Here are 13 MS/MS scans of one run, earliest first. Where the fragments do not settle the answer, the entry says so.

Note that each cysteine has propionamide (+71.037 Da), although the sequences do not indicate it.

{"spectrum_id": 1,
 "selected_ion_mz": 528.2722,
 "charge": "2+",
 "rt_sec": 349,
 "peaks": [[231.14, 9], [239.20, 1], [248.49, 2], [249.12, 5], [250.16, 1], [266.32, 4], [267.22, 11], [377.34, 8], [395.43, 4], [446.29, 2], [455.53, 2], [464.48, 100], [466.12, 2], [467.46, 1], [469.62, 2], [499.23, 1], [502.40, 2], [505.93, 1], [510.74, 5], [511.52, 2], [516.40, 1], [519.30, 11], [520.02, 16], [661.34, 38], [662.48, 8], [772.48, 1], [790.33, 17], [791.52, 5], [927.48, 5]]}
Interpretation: KHEPFQNR - probable, 90%
PTMs: none | Elemental formula: C46H70N16O13 | Calculated mass: 1054.5308 Da | Intensity explained: 76% | Organism: Eubacterium maltosivorans
Identified fragments: y7^2+ (464.48); y5 (661.34); y6 (790.33); precursor-H2O^2+ (519.30); y5 M+1 (662.48); b3-H2O (377.34); b2-NH3 (249.12); y6 M+1 (791.52); y7 (927.48); b2 (266.32); b3 (395.43)

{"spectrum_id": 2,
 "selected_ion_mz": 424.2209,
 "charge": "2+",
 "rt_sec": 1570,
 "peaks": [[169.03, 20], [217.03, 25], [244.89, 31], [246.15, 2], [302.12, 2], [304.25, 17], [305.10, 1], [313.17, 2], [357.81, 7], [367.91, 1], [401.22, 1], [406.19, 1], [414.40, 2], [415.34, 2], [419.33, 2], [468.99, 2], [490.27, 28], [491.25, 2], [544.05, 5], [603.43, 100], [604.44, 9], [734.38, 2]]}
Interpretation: LMIADER - secure, 99%
PTMs: none | Elemental formula: C35H62N10O12S | Calculated mass: 846.4269 Da | Intensity explained: 82% | Organism: Eubacterium maltosivorans
Identified fragments: y5 (603.43); b2 (244.89); y4 (490.27); a2 (217.03); y2 (304.25); y5 M+1 (604.44); y6 (734.38); y3 (419.33); y5^2+ (302.12); y4 M+1 (491.25)

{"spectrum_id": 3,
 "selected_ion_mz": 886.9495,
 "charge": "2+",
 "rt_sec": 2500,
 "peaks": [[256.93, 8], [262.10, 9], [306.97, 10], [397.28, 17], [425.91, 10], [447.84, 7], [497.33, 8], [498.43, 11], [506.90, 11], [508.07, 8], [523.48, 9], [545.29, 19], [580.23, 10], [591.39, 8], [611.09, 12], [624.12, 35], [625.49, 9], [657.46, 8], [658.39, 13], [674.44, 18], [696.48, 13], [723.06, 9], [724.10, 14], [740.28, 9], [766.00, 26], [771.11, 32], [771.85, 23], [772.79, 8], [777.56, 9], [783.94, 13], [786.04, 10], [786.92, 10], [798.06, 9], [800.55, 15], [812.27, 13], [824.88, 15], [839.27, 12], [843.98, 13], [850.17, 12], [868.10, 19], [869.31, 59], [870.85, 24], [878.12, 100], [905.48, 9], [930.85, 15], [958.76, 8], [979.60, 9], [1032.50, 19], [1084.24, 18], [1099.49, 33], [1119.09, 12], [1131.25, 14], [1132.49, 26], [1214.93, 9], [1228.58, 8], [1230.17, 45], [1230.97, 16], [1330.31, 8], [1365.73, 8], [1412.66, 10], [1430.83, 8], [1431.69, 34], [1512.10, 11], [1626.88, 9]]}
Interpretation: ENVTVVVKDDEPSVDK - secure, 99%
PTMs: none | Elemental formula: C75H125N19O30 | Calculated mass: 1771.8840 Da | Intensity explained: 33% | Organism: Eubacterium maltosivorans
Identified fragments: precursor-H2O^2+ (878.12); b8 (869.31); b6-H2O (624.12); b10 (1099.49); y9 (1032.50); y5 (545.29); y6 (674.44); b13 (1412.66); b6-NH3 (625.49); b15 or y15-NH3 (1626.88); y2 (262.10); b11 (1228.58); y13 (1430.83); y6-NH3 (657.46)

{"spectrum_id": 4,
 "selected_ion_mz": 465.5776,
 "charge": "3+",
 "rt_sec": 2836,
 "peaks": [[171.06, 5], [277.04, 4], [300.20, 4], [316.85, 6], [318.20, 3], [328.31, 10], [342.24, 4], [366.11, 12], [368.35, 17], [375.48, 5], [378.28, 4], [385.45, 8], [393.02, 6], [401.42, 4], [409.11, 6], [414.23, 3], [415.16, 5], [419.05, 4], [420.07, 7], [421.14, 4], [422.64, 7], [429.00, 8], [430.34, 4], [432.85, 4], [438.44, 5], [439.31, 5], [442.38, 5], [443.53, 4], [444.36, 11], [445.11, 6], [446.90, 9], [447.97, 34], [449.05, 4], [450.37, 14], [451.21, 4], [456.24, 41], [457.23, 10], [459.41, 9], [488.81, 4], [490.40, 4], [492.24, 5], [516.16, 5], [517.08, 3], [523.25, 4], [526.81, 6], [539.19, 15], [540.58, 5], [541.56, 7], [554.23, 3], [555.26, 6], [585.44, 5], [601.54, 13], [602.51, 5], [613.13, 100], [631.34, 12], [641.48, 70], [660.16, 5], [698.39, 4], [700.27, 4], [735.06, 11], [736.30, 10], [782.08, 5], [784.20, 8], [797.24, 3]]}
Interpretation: LGFDKVPVCM(+15.99)AK - secure, 99%
PTMs: oxidation on M10 | Elemental formula: C62H103N15O17S2 | Calculated mass: 1393.7098 Da | Intensity explained: 35% | Organism: Eubacterium maltosivorans
Identified fragments: y10^2+ (613.13); y11^2+ (641.48); y6^2+ (368.35); y4 (539.19); b8^2+ (429.00); b2 (171.06); b3-H2O (300.20); b3 (318.20)

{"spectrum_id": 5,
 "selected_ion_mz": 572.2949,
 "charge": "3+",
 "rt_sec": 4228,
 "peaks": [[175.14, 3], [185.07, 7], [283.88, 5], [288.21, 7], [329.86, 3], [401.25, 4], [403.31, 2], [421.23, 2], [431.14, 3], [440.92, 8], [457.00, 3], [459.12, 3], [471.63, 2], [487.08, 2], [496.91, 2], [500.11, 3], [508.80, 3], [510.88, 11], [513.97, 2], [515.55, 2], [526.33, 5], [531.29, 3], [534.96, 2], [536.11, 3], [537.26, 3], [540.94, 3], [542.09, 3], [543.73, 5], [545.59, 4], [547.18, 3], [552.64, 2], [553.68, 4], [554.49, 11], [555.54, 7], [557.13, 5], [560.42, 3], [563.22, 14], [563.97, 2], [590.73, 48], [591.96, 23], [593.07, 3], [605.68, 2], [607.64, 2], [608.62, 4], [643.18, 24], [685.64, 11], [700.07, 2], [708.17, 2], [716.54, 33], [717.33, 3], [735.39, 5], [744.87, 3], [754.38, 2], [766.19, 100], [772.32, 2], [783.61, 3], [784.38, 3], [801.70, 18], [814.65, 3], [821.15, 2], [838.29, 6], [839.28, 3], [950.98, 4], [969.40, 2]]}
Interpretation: IAVFGESHIDEVAAEK - probable, 90%
PTMs: none | Elemental formula: C76H119N19O26 | Calculated mass: 1713.8574 Da | Intensity explained: 52% | Organism: Eubacterium maltosivorans
Identified fragments: y14^2+ (766.19); b11-H2O^2+ (590.73); y13^2+ (716.54); y12^2+ (643.18); y15^2+ (801.70); y14^3+ (510.88); b2 (185.07); b4 (431.14); b8^2+ (421.23)

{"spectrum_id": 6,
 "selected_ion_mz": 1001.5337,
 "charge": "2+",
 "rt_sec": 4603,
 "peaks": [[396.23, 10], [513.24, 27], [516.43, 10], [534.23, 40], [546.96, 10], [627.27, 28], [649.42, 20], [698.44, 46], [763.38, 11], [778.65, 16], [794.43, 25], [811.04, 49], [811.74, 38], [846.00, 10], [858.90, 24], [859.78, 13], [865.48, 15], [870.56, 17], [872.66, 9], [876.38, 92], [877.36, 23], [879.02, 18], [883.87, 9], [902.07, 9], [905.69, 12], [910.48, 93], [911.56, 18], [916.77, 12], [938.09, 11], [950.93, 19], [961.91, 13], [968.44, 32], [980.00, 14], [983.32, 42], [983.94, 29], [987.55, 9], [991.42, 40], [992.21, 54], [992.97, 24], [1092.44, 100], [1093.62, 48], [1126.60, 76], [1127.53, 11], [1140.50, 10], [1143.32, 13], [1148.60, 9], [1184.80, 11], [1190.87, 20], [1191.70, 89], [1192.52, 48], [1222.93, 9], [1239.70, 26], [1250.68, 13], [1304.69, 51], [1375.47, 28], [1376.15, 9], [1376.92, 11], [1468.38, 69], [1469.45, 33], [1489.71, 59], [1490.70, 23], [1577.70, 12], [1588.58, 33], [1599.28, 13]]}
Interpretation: LGDKVNAIVTDLNDGSGSVK - secure, 99%
PTMs: none | Elemental formula: C84H144N24O32 | Calculated mass: 2001.0378 Da | Intensity explained: 64% | Organism: Eubacterium maltosivorans
Identified fragments: y11 (1092.44); b9 (910.48); y9 (876.38); y12 (1191.70); b11 (1126.60); y15 (1489.71); precursor-H2O^2+ (992.21); y13 (1304.69); y12 M+1 (1192.52); y11 M+1 (1093.62); b7 (698.44); y6 (534.23); y10 (991.42); y16 (1588.58); y14 (1375.47); b6 (627.27); b5 (513.24); b12 (1239.70); b8-NH3 (794.43); y17^2+ (858.90); y15 M+1 (1490.70); y9 M+1 (877.36); y7 (649.42); b18^2+ (879.02); b9 M+1 (911.56); y8 (763.38); b11 M+1 (1127.53); b4-H2O (396.23); y11^2+ (546.96)

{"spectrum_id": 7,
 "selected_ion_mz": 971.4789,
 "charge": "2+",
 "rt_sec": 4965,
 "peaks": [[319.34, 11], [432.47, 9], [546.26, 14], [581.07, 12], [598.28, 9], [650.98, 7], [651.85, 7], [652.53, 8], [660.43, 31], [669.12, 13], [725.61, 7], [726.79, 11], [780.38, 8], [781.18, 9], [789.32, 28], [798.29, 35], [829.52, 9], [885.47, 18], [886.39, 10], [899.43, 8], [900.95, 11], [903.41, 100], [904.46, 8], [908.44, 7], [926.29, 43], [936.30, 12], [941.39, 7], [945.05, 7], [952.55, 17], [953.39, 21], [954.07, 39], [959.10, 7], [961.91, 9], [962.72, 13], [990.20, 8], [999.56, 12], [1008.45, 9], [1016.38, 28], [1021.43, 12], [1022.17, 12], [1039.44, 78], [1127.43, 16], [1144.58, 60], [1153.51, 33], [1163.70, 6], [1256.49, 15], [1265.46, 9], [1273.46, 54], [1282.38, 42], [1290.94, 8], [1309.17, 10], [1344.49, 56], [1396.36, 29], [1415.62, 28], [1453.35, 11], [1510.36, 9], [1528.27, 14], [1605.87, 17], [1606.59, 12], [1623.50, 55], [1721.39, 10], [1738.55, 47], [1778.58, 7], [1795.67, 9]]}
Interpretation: NGIELAAEQINENGGIDGK - secure, 99%
PTMs: none | Elemental formula: C80H132N24O32 | Calculated mass: 1940.9439 Da | Intensity explained: 72% | Organism: Eubacterium maltosivorans
Identified fragments: y9 (903.41); b10 (1039.44); y11 (1144.58); y13 (1344.49); b16 (1623.50); y12 (1273.46); b17 (1738.55); b9 (926.29); b12 (1282.38); b8 (798.29); b11 (1153.51); y7 (660.43); b13 (1396.36); y14 (1415.62); y10 (1016.38); y8 (789.32); y11-NH3 (1127.43); y12-NH3 (1256.49); y6 (546.26); b7 (669.12); b6-NH3 (581.07); b10-H2O (1021.43); b16-NH3 (1606.59); b14 (1453.35); b6 (598.28); b8-NH3 (781.18); y16^2+ (829.52); b12-NH3 (1265.46); b18 (1795.67); y9 M+1 (904.46); b8-H2O (780.38); b18-NH3 (1778.58); b9-H2O (908.44)

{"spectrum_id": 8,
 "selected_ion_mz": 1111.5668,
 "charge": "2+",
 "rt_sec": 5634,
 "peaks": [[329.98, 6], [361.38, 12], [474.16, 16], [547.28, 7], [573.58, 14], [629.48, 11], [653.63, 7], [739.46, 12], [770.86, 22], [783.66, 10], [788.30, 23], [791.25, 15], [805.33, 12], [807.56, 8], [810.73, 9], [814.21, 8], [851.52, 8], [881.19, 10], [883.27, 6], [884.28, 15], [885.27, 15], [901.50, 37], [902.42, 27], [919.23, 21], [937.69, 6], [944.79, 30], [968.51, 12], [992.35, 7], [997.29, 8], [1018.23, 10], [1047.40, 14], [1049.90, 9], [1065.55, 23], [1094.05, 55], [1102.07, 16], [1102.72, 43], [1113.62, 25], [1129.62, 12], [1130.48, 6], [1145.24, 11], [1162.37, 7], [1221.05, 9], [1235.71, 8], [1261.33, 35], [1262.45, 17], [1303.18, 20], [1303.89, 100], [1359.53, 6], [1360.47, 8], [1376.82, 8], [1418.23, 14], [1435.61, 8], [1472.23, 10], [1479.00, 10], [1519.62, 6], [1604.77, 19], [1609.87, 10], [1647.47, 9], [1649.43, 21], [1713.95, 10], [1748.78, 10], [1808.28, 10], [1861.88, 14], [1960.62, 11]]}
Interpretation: QEGFNQTNPYVSNGIVIVSR - probable, 90%
PTMs: none | Elemental formula: C97H152N28O32 | Calculated mass: 2221.1127 Da | Intensity explained: 36% | Organism: Eubacterium maltosivorans
Identified fragments: y12 (1303.89); precursor-H2O^2+ (1102.72); b8-H2O (901.50); y9 (944.79); b7-NH3 (788.30); b8 (919.23); y4 (474.16); b17 (1861.88); y5 (573.58); y3 (361.38); b7 (805.33); y16^2+ (881.19); b16 (1748.78); b10-NH3 (1162.37); b14-NH3 (1519.62)

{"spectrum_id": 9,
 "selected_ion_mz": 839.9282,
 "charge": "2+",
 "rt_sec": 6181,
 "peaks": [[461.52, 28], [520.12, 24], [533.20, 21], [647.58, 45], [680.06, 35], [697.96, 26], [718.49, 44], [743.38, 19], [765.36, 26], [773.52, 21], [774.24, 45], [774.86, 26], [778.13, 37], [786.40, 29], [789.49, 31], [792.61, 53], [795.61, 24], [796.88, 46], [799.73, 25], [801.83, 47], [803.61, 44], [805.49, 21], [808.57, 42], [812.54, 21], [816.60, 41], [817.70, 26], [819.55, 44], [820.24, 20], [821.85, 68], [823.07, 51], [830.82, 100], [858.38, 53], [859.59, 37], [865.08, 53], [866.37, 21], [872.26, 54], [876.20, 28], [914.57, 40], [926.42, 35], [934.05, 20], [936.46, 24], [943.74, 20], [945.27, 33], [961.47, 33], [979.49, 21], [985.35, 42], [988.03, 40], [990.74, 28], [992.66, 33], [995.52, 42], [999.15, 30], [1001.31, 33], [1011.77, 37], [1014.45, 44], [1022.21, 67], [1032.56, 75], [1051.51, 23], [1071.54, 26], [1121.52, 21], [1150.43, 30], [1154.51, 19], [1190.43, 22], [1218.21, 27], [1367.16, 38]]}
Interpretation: TEANLLTAFAGESQAR - probable, 90%
PTMs: none | Elemental formula: C71H115N21O26 | Calculated mass: 1677.8322 Da | Intensity explained: 20% | Organism: Eubacterium maltosivorans
Identified fragments: precursor-H2O^2+ (830.82); b10 (1032.56); y6 (647.58); y7 (718.49); b9 (961.47); y15^2+ (789.49); y11 (1150.43); y4 (461.52); b11-H2O (1071.54); y9 (936.46); b7 (743.38)

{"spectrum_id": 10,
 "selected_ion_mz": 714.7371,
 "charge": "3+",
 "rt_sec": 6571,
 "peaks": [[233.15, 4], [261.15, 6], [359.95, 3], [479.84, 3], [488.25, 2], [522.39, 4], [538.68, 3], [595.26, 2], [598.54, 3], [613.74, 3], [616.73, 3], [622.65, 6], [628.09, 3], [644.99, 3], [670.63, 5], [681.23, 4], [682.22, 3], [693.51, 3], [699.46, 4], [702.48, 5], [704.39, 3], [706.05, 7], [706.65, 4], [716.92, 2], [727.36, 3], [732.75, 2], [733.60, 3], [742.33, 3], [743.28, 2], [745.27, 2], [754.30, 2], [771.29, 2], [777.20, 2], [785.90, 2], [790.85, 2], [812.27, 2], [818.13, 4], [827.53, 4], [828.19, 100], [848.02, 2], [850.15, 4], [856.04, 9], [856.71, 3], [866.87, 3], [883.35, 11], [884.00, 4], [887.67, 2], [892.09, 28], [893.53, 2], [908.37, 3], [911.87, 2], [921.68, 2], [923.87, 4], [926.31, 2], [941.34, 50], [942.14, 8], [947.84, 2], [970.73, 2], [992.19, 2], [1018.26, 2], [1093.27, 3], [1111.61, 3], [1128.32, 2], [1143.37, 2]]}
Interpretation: FLVQPGQFAAVEKVDIVGPK - probable, 90%
PTMs: none | Elemental formula: C101H160N24O27 | Calculated mass: 2141.1885 Da | Intensity explained: 54% | Organism: Eubacterium maltosivorans
Identified fragments: y16^2+ (828.19); y18^2+ or b18-H2O^2+ (941.34); y17^2+ (892.09); y17-H2O^2+ or y17-NH3^2+ (883.35); b2 (261.15); a2 (233.15); y7 (727.36); b4 (488.25); b17^2+ (921.68)

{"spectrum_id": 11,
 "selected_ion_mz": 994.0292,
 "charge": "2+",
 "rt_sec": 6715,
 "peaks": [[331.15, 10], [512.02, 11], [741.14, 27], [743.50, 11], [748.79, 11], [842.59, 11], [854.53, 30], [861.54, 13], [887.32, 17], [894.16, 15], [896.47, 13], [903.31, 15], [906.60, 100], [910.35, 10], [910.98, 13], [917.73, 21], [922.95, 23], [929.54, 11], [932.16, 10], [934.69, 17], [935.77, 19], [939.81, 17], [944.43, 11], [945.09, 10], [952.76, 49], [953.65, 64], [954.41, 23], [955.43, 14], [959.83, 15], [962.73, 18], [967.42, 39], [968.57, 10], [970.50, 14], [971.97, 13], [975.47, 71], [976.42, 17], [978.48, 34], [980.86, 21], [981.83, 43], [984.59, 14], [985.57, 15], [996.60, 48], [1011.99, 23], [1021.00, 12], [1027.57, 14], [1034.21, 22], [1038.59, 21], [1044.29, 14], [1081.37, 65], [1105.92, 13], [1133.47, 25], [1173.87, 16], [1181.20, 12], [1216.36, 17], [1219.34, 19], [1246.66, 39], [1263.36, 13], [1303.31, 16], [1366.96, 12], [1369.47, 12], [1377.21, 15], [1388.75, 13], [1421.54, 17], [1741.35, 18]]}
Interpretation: TQIEGLVIVQPSVFGDER - uncertain, 60%; or anything else - uncertain, 40%
Identified fragments: y8 (906.60); b10 (1081.37); b9 (953.65); y11 (1246.66); b8 (854.53); b7 (741.14); y10 (1133.47); y9 (1034.21); b5-NH3 (512.02)

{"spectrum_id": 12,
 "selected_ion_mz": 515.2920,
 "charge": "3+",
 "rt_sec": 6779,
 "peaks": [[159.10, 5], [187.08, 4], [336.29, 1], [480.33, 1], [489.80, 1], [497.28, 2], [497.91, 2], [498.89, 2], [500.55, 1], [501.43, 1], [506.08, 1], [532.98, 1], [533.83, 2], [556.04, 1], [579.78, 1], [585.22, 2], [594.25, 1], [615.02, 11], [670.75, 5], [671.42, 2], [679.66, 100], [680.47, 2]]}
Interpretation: SVEAEIMLVAIGRR - probable, 90%
PTMs: none | Elemental formula: C66H118N20O20S | Calculated mass: 1542.8552 Da | Intensity explained: 80% | Organism: Eubacterium maltosivorans
Identified fragments: y12^2+ (679.66); y11^2+ (615.02); a2 (159.10); b2 (187.08)

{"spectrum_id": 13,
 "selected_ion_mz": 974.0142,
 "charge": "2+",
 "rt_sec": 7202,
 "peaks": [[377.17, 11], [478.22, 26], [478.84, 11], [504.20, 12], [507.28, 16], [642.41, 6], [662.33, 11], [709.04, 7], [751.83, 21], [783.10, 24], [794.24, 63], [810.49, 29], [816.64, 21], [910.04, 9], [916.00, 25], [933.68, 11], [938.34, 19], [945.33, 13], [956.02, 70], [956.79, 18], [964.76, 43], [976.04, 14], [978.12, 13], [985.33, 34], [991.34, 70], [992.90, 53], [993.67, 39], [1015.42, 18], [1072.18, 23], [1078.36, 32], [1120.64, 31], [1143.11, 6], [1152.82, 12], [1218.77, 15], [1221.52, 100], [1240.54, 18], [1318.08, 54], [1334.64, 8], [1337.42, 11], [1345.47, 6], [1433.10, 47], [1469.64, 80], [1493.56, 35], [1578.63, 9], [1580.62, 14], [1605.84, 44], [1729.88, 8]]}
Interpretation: VNQIGTLTETLDAIEMAK - probable, 90%
PTMs: none | Elemental formula: C83H143N21O30S | Calculated mass: 1946.0030 Da | Intensity explained: 38% | Organism: Eubacterium maltosivorans
Identified fragments: y11 (1221.52); b14 (1469.64); y9 (991.34); y15 (1605.84); precursor-H2O^2+ (964.76); y10 (1120.64); b8-NH3 (810.49); y4 (478.22); b9-H2O (938.34); b15-H2O (1580.62); y6 (662.33); y12 (1334.64); b16 (1729.88)

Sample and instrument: Derived from Eubacterium maltosivorans. Sample conditions: material: cells; time: late exponential phase. Enzymatic digestion was performed using trypsin. MS2 spectra: CID, acquired on LTQ Orbitrap. The fragment scans are low resolution (about ±0.5 m/z).